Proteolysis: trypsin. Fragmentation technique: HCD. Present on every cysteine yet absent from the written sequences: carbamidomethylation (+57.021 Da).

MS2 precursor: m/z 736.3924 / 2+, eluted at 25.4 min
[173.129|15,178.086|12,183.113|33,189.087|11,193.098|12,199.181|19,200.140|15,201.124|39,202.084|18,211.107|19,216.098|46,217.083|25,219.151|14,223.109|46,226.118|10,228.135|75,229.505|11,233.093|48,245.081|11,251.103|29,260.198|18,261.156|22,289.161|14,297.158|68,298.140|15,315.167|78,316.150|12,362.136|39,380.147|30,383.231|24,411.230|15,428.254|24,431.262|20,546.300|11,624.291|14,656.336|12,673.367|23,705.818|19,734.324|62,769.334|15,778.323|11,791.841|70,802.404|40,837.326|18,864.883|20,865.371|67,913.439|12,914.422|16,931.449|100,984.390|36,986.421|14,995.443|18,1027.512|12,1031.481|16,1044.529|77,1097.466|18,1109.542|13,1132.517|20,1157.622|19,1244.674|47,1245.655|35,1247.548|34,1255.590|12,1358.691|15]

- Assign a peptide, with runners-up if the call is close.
  INSLLEEQNGLNK
Reliability: 0.99

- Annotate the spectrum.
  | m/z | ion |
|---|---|
| 200.14 | a2 |
| 211.11 | b2-17 |
| 228.14 | b2 |
| 261.16 | y2 |
| 297.16 | b3-18 |
| 298.14 | b3-17 |
| 315.17 | b3 |
| 411.23 | b4-17 |
| 428.25 | b4 |
| 431.26 | y4 |
| 656.34 | y6-17 |
| 673.37 | y6 |
| 802.40 | y7 |
| 913.44 | y8-18 |
| 914.42 | y8-17 |
| 931.45 | y8 |
| 1027.51 | y9-17 |
| 1044.53 | y9 |
| 1157.62 | y10 |
| 1358.69 | y12 |

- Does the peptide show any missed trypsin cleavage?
  Missed cleavages: none.

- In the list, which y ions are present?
  y2, y4, y6, y7, y8, y9, y10 and y12.